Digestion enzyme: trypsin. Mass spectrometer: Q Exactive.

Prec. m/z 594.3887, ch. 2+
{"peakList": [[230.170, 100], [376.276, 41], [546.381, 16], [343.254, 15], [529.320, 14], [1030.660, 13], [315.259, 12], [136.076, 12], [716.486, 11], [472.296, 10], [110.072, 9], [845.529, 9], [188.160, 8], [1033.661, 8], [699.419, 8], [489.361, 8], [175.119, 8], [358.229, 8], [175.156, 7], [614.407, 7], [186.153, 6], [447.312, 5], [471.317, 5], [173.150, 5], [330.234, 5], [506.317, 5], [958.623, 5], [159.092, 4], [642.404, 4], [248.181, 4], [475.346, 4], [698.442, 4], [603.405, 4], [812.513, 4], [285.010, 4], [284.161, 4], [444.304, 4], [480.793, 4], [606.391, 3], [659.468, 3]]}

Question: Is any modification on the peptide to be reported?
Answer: Yes. To report: a TMT 6/10/11-plex tag on the N-terminus and a TMT 6/10/11-plex tag on K7.

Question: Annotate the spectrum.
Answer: whole tag (230.17), y1 (376.28), y3 (546.38), b1 (343.25), b3 (529.32), a1 (315.26), y5 (716.49), b2 (472.30), y6 (845.53), b5 (699.42), y2 (489.36), a4 (614.41), y4++ (330.23), b4 (642.40), b6 (812.51), a2 (444.30), y4 (659.47)

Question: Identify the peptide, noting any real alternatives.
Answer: (tmt)-IEGIGLK(tmt)
Estimated confidence: high